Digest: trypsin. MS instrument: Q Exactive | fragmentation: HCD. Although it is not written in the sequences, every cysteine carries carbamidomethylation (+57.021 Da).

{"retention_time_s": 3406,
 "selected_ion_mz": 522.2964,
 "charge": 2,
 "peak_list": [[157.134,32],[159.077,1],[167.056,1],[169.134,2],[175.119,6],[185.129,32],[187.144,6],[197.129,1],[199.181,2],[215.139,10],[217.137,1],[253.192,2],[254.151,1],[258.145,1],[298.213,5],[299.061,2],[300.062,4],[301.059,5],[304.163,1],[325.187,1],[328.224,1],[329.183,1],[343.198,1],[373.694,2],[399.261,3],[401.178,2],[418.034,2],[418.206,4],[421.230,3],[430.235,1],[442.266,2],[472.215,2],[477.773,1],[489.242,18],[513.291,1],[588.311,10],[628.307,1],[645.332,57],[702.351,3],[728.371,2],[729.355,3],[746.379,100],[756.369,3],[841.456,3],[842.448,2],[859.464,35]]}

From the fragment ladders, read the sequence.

Charge 2+ and m/z 522.2964 put the neutral mass of the precursor at 1042.578 Da.

Beginning at water plus a proton (19.018), read the y ions from the C-terminus:
y1 175.119: +156.101 = R
y2 304.163: +129.044 = E
y3 418.206: +114.043 = N
y4 489.242: +71.036 = A
y5 588.311: +99.069 = V
y6 645.332: +57.021 = G
y7 746.379: +101.047 = T
y8 859.464: +113.085 = L/I
Interval from the last y ion to the full peptide (MH+): 184.12 = possibly A + L/I

b series (read from the N-terminus; start 1.007, a proton):
b2 185.129: +184.122 = possibly A + L/I
b3 298.213: +113.084 = L/I
b4 399.261: +101.048 = T

These singly charged ions give only part of the sequence: [184.122 Da]LTGVANER. Leu and Ile weigh the same, so both are written L.

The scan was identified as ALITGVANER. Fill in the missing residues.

Gap 184.122 -> AL (184.121)
Calculated mass 1042.577 Da; observed 1042.578 Da.

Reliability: secure
Ion assignments: a2 157.134, TG internal 159.077, y1 175.119, b2 185.129, IT-CO internal 187.144, IT-H2O internal 197.129, IT internal 215.139, TGV internal 258.145, b3 298.213, y2 304.163, LIT internal 328.224, TGVA internal 329.183, y7^2+ 373.694, b4 399.261, y3-NH3 401.178, y3 418.206, y8-H2O^2+ 421.230, y8^2+ 430.235, y4-NH3 472.215, y9-H2O^2+ 477.773, y4 489.242, precursor-H2O^2+ 513.291, y5 588.311, y6-NH3 628.307, y6 645.332, y7-H2O 728.371, y7-NH3 729.355, y7 746.379, y8-H2O 841.456, y8 859.464